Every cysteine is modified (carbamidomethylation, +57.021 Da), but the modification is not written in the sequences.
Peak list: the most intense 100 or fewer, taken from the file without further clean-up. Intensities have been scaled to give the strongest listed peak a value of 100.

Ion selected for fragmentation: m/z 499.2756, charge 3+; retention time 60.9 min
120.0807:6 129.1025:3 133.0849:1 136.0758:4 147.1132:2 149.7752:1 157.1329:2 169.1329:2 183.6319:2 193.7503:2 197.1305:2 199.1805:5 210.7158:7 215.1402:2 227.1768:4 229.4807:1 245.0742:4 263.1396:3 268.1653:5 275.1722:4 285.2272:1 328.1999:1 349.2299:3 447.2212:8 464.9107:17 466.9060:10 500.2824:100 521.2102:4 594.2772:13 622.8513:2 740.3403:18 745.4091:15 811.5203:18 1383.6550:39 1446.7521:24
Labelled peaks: 147.11 (y1); 275.17 (y2); 447.22 (y4); 227.18 (b2); 129.10 (y1-H2O); 199.18 (a2); 120.08 (F immonium); 136.08 (Y immonium)
First choice: LIYVSQVVFGDQK
Confidence: 0.90
Also possible: nothing close
Formula: C70H110N16O20 | Calculated monoisotopic mass: 1494.8082 Da | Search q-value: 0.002 | Protein's organism: Chlamydomonas reinhardtii | Order not shown by the fragments: Y3-F9, G10-D11

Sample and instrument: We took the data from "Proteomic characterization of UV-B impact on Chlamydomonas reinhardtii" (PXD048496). Taxonomy: Chlamydomonas reinhardtii. Recorded for this sample: material: cells, membrane-enriched pellet; treatment: control (UV-B blocked); time: 16 h; medium: High Salt Medium. Enzyme used for proteolysis: trypsin. The data come from Q Exactive HF.